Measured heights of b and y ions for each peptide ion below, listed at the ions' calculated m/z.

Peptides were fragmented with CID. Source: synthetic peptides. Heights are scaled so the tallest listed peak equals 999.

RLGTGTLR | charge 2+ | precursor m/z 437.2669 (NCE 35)
175.119|791 "y1";
270.192|83 "b2";
288.203|166 "y2";
327.214|125 "b3";
389.251|42 "y3";
428.262|958 "b4";
446.272|83 "y4";
485.283|125 "b5";
547.320|83 "y5";
586.331|624 "b6";
604.341|583 "y6";
699.415|999 "b7";
717.425|833 "y7"

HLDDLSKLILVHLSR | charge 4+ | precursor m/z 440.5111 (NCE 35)
175.119|30 "y1";
251.150|130 "b2";
256.651|340 "y4^2";
262.151|130 "y2";
306.185|80 "y5^2";
341.164|20 "b6^2";
360.241|90 "y9^3";
362.727|120 "y6^2";
366.177|70 "b3";
375.235|500 "y3";
383.561|40 "b10^3";
389.252|60 "y10^3";
419.269|180 "y7^2";
426.947|999 "y11^3";
461.753|20 "b8^2";
462.270|170 "b12^3";
465.289|140 "y12^3";
475.811|190 "y8^2";
481.204|519 "b4";
499.964|20 "b13^3";
503.631|120 "y13^3";
512.294|300 "y4";
518.295|70 "b9^2";
528.975|10 "b14^3";
539.858|90 "y9^2";
541.326|190 "y14^3";
574.837|150 "b10^2";
583.374|120 "y10^2";
594.288|160 "b5";
611.362|150 "y5";
624.372|210 "b11^2";
639.916|10 "y11^2";
681.320|130 "b6";
692.901|30 "b12^2";
697.430|20 "y12^2";
724.446|90 "y6";
809.415|30 "b7";
837.531|20 "y7";
950.615|10 "y8"

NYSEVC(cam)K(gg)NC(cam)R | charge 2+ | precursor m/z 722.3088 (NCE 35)
278.114|80 "b2";
335.150|120 "y2";
365.146|80 "b3";
426.184|30 "y5^2";
449.193|310 "y3";
475.718|420 "y6^2";
494.188|100 "b4";
498.216|10 "b7^2";
540.240|40 "y7^2";
555.238|50 "b8^2";
583.756|430 "y8^2";
593.257|140 "b5";
635.253|30 "b9^2";
665.287|999 "y9^2";
691.330|350 "y4";
753.287|20 "b6";
851.361|809 "y5";
950.430|460 "y6";
995.425|140 "b7";
1079.472|240 "y7";
1109.468|80 "b8";
1166.504|220 "y8";
1269.499|70 "b9"

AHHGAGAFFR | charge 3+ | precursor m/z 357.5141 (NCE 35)
173.585|30 "b3^2";
175.119|50 "y1";
202.095|30 "b4^2";
209.103|40 "b2";
235.132|370 "y3^2";
237.614|470 "b5^2";
266.125|260 "b6^2";
270.650|80 "y4^2";
299.161|40 "y5^2";
301.643|949 "b7^2";
322.187|559 "y2";
334.679|30 "y6^2";
346.162|300 "b3";
375.178|200 "b8^2";
403.184|60 "b4";
431.720|100 "y8^2";
448.712|30 "b9^2";
469.256|999 "y3";
474.221|150 "b5";
500.249|90 "y9^2";
531.242|160 "b6";
540.293|120 "y4";
597.314|370 "y5";
602.279|170 "b7";
668.352|20 "y6"

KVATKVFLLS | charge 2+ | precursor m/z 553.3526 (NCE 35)
219.134|100 "y2";
228.171|60 "b2";
299.208|50 "b3";
314.213|20 "b6^2";
332.218|40 "y3";
387.747|10 "b7^2";
400.255|80 "b4";
404.252|10 "y7^2";
444.289|170 "b8^2";
479.286|200 "y4";
489.305|20 "y9^2";
500.831|999 "b9^2";
528.350|80 "b5";
578.355|10 "y5";
627.419|100 "b6";
706.450|50 "y6";
774.487|170 "b7";
807.497|70 "y7";
878.535|559 "y8";
887.571|270 "b8";
977.603|380 "y9";
1000.655|20 "b9"

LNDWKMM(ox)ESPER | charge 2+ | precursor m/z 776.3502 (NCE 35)
343.161|222 "b3";
401.214|222 "y3";
488.246|555 "y4";
512.234|148 "y8^2";
529.241|185 "b4";
605.273|999 "y9^2";
617.289|222 "y5";
657.336|74 "b5";
662.787|444 "y10^2";
719.808|259 "y11^2";
764.324|296 "y6";
788.376|111 "b6";
895.365|888 "y7";
935.411|74 "b7";
1023.460|407 "y8";
1064.454|259 "b8";
1151.486|111 "b9";
1209.539|111 "y9";
1324.566|74 "y10";
1377.581|74 "b11"